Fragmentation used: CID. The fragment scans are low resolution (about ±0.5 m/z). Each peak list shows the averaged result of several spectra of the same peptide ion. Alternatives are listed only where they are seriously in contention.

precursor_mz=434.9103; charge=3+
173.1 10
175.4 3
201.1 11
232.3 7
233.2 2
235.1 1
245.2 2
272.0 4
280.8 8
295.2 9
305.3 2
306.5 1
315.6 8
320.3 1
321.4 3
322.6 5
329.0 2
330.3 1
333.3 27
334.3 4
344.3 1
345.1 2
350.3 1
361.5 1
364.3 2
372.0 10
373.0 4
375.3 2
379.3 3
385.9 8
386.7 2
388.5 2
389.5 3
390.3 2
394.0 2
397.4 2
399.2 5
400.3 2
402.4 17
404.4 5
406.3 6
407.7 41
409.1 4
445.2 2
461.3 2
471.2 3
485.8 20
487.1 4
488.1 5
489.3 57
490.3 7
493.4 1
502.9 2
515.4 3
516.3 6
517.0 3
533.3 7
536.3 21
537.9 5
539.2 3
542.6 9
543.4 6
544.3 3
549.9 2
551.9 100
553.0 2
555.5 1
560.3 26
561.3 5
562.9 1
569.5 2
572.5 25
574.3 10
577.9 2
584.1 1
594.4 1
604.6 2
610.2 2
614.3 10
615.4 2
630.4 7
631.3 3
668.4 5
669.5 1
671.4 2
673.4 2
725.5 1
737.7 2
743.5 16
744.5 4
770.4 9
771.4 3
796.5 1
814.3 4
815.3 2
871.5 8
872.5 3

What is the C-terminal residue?
The residue is arginine (R).

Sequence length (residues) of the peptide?
14 amino acid residues.

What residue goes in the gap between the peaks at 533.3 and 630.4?
The gap equals 97.1 and corresponds to proline (P), which has a residue mass of 97.1.

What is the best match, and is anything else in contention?
SIAGGFPLAGVTGR, probability 99%

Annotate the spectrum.
232.3,y2+
333.3,y3+
489.3,y5+
560.3,y6+
280.8,y6++
673.4,y7+
770.4,y8+
385.9,y8++
551.9,y12++
201.1,b2+
533.3,b6+
630.4,b7+
743.5,b8+
407.7,b9++
871.5,b10+
485.8,b11++
536.3,b12++
173.1,a2+
490.3,y5+ iso1
561.3,y6+ iso1
631.3,b7+ iso1
744.5,b8+ iso1
771.4,y8+ iso1
872.5,b10+ iso1

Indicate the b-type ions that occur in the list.
b2, b6, b7, b8, b9, b10, b11 and b12.

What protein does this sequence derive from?
4-aminobutyrate aminotransferase GabT (gabT, P22256), residues 269 to 282.

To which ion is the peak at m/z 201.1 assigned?
You are looking at b2+ at m/z 201.1, which corresponds to the first 2 residues (SI), charge 1+.

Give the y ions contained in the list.
y2, y3, y5, y6, y7, y8 and y12.